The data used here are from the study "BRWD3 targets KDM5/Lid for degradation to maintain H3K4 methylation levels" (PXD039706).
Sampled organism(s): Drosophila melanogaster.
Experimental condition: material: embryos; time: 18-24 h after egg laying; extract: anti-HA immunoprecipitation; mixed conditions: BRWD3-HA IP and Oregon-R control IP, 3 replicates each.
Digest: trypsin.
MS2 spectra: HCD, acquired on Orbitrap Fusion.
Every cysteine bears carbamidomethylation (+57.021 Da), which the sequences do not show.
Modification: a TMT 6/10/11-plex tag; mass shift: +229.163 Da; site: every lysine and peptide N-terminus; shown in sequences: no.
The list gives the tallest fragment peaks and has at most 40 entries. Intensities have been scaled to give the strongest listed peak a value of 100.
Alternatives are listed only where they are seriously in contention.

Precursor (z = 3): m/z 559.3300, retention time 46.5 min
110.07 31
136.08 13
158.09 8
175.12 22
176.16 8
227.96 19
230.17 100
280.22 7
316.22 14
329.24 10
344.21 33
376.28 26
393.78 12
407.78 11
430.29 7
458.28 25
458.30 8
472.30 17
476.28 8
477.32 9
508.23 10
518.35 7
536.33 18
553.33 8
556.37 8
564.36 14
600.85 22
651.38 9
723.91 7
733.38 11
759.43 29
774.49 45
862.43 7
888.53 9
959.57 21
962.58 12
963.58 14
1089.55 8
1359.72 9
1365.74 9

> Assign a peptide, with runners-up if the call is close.
KNLEQETLSR
Estimated confidence: 99%

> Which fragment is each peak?
175.12 y1
476.28 y4
733.38 y6
862.43 y7
1089.55 y9
407.78 b3++
472.30 b4++
536.33 b5++
600.85 b6++
651.38 b7++
158.09 y1-NH3
553.33 precursor-H2O+++
230.17 tag ion

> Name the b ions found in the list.
b3, b4, b5, b6 and b7.